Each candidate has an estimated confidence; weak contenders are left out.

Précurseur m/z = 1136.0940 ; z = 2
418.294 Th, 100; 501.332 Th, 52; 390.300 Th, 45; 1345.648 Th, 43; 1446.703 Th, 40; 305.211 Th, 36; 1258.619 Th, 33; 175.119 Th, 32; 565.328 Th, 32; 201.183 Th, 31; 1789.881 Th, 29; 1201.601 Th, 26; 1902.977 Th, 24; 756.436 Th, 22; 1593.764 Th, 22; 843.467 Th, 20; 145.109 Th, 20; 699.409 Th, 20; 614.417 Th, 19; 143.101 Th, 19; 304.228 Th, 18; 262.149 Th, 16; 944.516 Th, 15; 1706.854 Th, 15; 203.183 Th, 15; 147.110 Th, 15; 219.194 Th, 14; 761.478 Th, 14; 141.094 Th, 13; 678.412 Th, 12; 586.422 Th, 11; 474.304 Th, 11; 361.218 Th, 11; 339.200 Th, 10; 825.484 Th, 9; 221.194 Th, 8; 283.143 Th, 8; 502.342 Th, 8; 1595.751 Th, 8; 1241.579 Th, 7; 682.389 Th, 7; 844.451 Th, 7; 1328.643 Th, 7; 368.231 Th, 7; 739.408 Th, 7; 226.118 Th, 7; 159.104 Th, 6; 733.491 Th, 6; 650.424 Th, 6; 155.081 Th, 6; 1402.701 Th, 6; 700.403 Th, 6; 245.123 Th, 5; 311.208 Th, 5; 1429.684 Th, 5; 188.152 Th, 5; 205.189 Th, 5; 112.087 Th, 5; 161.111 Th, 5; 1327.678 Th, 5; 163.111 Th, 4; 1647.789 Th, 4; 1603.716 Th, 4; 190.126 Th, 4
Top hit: [iTRAQ8plex]-IM[Oxidation]LFTSGPC[Carbamidomethyl]TSGPGAIVSR
Assignment confidence: 99%
Modified residues: an iTRAQ 8-plex tag on the N-terminus, oxidation on M2 and carbamidomethylation on C9
Molecular formula: C91[13C]7H163N26[15N]O30S2
Precursor mass error: +1.3 ppm
Matched intensity: 71%
Bond coverage: 15 of 18
Species: Phaeodactylum tricornutum
Observed mass: 2270.173 Da
Order taken from the database: P8-C9, P13-A15
Peak assignments:
m/z 112.087: imm. R-NH3
m/z 155.081: internal GP
m/z 175.119: y1
m/z 226.118: internal PGA
m/z 245.123: y2-NH3
m/z 262.149: y2
m/z 305.211: intact tag
m/z 339.200: internal PGAI
m/z 361.218: y3
m/z 390.300: a1
m/z 418.294: b1
m/z 474.304: y4
m/z 501.332: b2-CH4SO
m/z 565.328: b2
m/z 614.417: b3-CH4SO
m/z 650.424: a3
m/z 678.412: b3
m/z 682.389: y7-NH3
m/z 699.409: y7
m/z 739.408: y8-NH3
m/z 756.436: y8
m/z 825.484: b4
m/z 843.467: y9
m/z 944.516: y10
m/z 1201.601: y12
m/z 1241.579: y13-NH3
m/z 1258.619: y13
m/z 1327.678: b9
m/z 1328.643: y14-NH3
m/z 1345.648: y14
m/z 1429.684: y15-NH3
m/z 1446.703: y15
m/z 1593.764: y16
m/z 1706.854: y17
m/z 1789.881: y18-CH4SO

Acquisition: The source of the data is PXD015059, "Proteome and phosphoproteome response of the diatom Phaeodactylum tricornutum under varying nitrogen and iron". Derived from Phaeodactylum tricornutum. Enzymatic digestion was performed using trypsin. Acquired on LTQ Orbitrap Velos.